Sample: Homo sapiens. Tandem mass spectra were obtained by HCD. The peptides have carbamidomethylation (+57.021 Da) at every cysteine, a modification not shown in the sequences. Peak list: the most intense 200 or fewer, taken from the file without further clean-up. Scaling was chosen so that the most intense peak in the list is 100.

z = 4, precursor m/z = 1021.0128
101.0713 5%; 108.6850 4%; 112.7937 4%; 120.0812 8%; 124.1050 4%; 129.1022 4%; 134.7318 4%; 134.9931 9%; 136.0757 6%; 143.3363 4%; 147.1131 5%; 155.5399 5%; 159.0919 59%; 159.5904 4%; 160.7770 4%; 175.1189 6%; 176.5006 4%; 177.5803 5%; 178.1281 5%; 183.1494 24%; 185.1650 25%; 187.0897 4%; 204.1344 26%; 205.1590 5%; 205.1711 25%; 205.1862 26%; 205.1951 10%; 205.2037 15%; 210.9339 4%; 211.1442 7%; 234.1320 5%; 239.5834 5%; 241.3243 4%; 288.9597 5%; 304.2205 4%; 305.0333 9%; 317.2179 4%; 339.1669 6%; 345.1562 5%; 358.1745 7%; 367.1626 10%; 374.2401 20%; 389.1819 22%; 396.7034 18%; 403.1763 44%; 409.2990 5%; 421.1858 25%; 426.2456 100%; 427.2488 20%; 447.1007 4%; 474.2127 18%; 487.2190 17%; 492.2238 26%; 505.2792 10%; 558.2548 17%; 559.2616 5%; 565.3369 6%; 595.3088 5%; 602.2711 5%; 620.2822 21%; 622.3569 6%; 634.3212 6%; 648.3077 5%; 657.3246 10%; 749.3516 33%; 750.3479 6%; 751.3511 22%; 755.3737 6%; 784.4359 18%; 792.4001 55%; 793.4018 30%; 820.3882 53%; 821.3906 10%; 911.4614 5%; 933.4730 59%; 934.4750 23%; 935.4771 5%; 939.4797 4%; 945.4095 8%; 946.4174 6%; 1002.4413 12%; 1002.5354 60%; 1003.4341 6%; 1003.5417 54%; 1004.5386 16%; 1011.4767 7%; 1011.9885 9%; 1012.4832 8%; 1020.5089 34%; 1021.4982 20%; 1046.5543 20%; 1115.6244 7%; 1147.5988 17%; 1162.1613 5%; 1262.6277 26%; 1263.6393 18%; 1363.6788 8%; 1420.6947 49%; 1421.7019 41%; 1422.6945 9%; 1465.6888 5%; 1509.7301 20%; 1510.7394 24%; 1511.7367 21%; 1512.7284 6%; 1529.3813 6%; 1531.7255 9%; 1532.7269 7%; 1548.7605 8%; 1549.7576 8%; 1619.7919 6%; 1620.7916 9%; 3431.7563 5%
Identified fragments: 147.1131 (y1), 204.1344 (y2), 317.2179 (y3), 374.2401 (y4), 505.2792 (y5), 634.3212 (y6), 749.3516 (y7), 820.3882 (y8), 933.4730 (y9), 1046.5543 (y10), 1147.5988 (y11), 1262.6277 (y12), 1363.6788 (y13), 1420.6947 (y14), 1548.7605 (y15), 1619.7919 (y16), 129.1022 (y1-H2O), 1531.7255 (y15-NH3), 1011.4767 (y19-H2O(2+)), 751.3511 (b8-H2O), 1509.7301 (b27-NH3(2+)), 345.1562 (internal SWA), 358.1745 (internal AQGT), 403.1763 (internal FSW-H2O), 421.1858 (internal FSW), 492.2238 (internal FSWA), 101.0713 (immonium Q), 120.0812 (immonium F), 136.0757 (immonium Y), 159.0919 (immonium W), 821.3906 (y8+i), 934.4750 (y9+i), 935.4771 (y9+2i), 1263.6393 (y12+i), 1421.7019 (y14+i), 1422.6945 (y14+2i), 1532.7269 (y15-NH3+i), 1549.7576 (y15+i), 1620.7916 (y16+i)
First choice: ATGGTLHMYQLEGLNWLRFSWAQGTDTILADEMGLGK, probability 90%
Modifications: none
Formula: C182H278N48O55S2
Monoisotopic mass: 4079.9874 Da
Explained intensity: 43%
Bonds covered: 16 of 36
Taxon: Homo sapiens